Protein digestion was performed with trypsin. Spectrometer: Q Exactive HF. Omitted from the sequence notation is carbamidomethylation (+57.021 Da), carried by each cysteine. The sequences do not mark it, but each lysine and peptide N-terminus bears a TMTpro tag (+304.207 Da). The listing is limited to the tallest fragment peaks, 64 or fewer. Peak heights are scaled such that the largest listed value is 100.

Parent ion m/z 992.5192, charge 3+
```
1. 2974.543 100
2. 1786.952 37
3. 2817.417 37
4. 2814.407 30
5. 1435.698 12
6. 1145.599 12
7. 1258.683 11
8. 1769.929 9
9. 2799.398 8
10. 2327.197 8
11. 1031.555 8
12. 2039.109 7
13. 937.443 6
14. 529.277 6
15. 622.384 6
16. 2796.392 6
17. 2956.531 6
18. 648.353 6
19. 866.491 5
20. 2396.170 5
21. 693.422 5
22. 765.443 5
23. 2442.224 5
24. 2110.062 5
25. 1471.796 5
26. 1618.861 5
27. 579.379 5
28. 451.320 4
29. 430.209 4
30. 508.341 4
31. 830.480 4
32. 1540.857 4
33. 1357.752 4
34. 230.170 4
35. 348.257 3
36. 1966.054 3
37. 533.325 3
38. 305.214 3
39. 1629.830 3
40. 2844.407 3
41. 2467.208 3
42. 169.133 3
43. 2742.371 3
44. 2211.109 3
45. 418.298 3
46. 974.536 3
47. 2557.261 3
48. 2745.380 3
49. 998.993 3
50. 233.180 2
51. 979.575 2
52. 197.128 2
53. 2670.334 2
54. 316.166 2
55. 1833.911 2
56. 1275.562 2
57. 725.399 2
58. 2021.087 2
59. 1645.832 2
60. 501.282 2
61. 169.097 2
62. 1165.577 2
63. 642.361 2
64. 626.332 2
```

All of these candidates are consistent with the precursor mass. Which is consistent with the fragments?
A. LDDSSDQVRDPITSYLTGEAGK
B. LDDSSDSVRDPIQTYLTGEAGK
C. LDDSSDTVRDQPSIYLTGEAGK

Answer: A
Count the b and y ions that match: 18 for A, 15 for B and 15 for C.

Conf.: 99%
Labelled peaks:
intact tag	305.21
b1	418.30
y1	451.32
y2	508.34
b2	533.33
y3	579.38
b3	648.35
y5	765.44
y6	866.49
b6	937.44
y7	979.58
b15^2+	998.99
b10	1435.70
y12	1540.86
b12	1645.83
b14	1833.91
y16-18	2021.09
y16	2039.11
b16	2110.06
b17	2211.11